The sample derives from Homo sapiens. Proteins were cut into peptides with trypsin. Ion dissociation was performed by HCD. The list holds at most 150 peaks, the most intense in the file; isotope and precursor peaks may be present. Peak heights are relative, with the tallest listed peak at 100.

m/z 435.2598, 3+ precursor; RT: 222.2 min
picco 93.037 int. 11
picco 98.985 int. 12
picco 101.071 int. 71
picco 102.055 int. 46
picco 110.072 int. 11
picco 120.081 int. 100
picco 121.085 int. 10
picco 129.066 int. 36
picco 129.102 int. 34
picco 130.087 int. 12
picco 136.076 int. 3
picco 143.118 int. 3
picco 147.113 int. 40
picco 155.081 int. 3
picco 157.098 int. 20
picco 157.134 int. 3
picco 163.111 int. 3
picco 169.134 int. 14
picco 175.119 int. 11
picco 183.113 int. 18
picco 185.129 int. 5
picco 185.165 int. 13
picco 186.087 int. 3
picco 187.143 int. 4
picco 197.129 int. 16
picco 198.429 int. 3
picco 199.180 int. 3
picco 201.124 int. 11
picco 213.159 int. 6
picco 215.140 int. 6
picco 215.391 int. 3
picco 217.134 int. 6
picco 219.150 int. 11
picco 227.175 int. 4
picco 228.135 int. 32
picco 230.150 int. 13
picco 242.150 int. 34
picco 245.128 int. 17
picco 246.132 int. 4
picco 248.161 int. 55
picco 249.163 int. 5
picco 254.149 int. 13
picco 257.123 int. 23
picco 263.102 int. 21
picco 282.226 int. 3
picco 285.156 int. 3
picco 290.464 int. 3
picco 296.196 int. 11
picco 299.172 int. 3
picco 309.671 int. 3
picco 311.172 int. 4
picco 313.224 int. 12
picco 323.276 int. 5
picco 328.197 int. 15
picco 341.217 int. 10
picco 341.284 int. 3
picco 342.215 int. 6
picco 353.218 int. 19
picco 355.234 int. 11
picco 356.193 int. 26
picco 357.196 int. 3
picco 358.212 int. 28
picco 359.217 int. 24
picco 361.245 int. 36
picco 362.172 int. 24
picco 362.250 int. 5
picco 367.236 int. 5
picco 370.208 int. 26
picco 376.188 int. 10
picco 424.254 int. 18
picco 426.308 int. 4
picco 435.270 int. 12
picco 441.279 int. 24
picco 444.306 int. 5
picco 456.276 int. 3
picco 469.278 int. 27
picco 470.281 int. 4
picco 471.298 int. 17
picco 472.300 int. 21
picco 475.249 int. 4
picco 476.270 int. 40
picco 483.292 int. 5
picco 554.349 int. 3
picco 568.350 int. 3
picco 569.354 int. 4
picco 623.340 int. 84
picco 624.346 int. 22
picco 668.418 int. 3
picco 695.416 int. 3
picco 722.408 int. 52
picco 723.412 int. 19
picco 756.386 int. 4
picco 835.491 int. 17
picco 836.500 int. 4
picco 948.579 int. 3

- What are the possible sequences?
  GAVGALLVFDLTK, probability 0.99

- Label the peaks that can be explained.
  147.113 (y1 +K), 248.161 (y2 +T), 361.245 (y3 +L), 476.270 (y4 +D), 623.340 (y5 +F), 722.408 (y6 +V), 835.491 (y7 +L), 948.579 (y8 +L), 129.066 (b2 +GA), 228.135 (b3 +V), 285.156 (b4 +G), 356.193 (b5 +A), 469.278 (b6 +L), 129.102 (y1-H2O), 130.087 (y1-NH3), 230.150 (y2-H2O), 101.071 (a2), 328.197 (a5), 441.279 (a6), 157.098 (internal VG), 157.134 (internal AL-CO), 185.129 (internal AL), 185.165 (internal LV-CO), 187.143 (internal LT-CO), 197.129 (internal LT-H2O), 199.180 (internal LL-CO), 213.159 (internal LV), 215.140 (internal LT), 227.175 (internal LL), 242.150 (internal GAL), 263.102 (internal FD), 299.172 (internal AVGA), 341.217 (internal VGAL), 355.234 (internal GALL), 362.172 (internal VFD), 376.188 (internal FDL), 120.081 (immonium F), 121.085 (immonium F isotope), 249.163 (y2 isotope), 357.196 (b5 isotope), 362.250 (y3 isotope), 470.281 (b6 isotope), 624.346 (y5 isotope), 723.412 (y6 isotope), 836.500 (y7 isotope)

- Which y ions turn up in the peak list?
  y1, y2, y3, y4, y5, y6, y7 and y8.

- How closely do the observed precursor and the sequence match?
  Using the theoretical m/z of 435.2589, one obtains an error of +2.2 ppm.

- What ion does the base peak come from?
  The signal at m/z 120.081 is annotated immonium F: the immonium ion of phenylalanine.